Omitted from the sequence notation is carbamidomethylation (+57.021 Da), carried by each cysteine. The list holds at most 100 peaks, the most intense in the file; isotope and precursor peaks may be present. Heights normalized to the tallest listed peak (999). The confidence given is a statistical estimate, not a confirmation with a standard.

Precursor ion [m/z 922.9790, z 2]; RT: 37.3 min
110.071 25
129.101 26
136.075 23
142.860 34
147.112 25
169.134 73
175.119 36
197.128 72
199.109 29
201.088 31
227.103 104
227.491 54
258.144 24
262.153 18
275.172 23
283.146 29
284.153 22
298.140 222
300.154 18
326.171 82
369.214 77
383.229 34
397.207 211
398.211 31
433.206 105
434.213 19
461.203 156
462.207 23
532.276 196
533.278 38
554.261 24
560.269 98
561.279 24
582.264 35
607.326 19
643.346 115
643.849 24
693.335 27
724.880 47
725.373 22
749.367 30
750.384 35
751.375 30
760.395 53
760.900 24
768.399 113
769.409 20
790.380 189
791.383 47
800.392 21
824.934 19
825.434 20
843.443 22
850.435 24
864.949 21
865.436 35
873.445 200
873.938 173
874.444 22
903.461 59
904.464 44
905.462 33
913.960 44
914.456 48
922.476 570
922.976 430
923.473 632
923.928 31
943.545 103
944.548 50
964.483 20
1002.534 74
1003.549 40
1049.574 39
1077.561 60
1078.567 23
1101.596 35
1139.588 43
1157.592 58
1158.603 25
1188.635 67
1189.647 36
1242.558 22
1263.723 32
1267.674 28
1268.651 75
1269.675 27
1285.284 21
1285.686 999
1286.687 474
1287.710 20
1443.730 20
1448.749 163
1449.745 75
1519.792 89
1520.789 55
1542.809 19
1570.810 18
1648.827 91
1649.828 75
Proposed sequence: none found
Precursor neutral mass: 1843.943 Da

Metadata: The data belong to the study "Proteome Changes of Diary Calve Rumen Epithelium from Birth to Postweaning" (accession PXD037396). Sample: Bos taurus. Conditions of this sample: strain: Holstein; material: rumen epithelium. Proteins were subjected to digestion with trypsin. The peptide ions were fragmented by HCD; the mass spectrometer was Q Exactive HF.